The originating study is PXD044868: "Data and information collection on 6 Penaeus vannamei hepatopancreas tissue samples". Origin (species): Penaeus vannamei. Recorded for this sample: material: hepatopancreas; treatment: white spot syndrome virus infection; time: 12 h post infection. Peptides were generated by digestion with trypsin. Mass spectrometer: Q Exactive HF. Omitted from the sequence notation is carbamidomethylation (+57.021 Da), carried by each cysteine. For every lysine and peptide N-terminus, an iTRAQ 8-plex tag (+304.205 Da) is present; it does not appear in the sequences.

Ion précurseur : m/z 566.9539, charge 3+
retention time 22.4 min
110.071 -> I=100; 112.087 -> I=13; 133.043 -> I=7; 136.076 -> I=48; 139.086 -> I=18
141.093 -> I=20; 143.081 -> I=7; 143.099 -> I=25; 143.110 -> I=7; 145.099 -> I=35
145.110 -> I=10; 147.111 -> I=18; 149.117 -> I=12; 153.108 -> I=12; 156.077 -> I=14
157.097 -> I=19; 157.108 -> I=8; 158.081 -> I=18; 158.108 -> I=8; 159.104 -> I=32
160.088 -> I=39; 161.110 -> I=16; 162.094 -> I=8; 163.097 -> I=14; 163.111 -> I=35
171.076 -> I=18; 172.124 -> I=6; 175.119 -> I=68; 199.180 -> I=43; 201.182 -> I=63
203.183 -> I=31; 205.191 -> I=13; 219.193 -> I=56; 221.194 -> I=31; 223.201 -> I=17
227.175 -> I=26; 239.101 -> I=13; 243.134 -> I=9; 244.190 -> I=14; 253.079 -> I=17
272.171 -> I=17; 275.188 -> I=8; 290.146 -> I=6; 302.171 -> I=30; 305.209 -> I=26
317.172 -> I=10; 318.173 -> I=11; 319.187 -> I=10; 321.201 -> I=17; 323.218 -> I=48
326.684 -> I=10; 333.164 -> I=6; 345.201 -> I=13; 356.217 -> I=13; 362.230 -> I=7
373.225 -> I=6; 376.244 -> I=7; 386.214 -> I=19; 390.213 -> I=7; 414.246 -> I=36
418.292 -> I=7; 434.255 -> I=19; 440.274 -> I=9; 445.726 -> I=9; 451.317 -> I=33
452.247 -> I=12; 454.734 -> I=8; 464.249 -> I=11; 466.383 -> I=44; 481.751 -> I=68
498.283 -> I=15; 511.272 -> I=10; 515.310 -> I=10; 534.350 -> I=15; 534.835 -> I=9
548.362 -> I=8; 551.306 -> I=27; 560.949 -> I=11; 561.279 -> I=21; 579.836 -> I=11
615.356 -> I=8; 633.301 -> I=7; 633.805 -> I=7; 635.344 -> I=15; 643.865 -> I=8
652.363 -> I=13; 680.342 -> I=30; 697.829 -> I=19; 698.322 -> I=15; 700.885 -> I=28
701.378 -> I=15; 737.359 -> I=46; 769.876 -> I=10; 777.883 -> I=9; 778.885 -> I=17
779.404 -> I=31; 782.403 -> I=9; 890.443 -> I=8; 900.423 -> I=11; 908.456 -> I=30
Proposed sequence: ESTDYFHSRPR 0.99
PTMs: only the fixed ones
Elemental formula: C67[13C]7H111N22[15N]O23
Mass error: -1.7 ppm
Bonds covered: 6 of 10
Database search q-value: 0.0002
Organism: Penaeus vannamei
Order taken from the database: S2-D4, H7-R9
Labelled peaks:
m/z 175.119: y1
m/z 272.171: y2
m/z 652.363: y5
m/z 326.684: y5²⁺
m/z 481.751: y7²⁺
m/z 633.301: y10²⁺
m/z 434.255: b1
m/z 737.359: b4
m/z 900.423: b5
m/z 157.108: y1-H2O
m/z 498.283: y4-NH3
m/z 318.173: y5-NH3²⁺
m/z 782.403: y6-NH3
m/z 560.949: p-H2O³⁺
m/z 561.279: p-NH3³⁺
m/z 110.071: immonium H
m/z 112.087: immonium R-NH3
m/z 136.076: immonium Y
m/z 633.805: y10²⁺ M+1